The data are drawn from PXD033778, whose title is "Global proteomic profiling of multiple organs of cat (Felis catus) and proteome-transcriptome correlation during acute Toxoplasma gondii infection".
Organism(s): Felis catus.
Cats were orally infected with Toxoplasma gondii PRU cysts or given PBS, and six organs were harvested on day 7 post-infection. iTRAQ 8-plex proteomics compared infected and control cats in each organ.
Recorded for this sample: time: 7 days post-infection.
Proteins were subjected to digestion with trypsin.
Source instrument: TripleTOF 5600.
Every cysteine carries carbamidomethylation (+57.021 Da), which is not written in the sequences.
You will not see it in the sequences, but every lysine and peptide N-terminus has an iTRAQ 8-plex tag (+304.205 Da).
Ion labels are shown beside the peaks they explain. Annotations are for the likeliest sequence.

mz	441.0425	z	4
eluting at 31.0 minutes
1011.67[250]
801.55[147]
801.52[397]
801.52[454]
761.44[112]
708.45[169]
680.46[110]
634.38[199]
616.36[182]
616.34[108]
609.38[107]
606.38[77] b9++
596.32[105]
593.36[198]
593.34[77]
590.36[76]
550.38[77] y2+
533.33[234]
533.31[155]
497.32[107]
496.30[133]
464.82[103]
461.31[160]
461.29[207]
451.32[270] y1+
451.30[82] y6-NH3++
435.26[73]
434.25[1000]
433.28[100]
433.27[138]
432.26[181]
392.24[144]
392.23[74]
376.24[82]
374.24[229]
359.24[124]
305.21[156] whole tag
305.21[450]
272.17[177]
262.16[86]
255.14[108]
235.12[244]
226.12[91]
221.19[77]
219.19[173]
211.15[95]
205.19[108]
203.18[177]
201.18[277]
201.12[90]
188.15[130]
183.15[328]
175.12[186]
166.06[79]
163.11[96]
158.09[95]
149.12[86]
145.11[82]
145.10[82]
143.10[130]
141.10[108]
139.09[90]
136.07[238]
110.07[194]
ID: TLRPALVGVVK, possible, 60%
Neutral mass: 1760.141 Da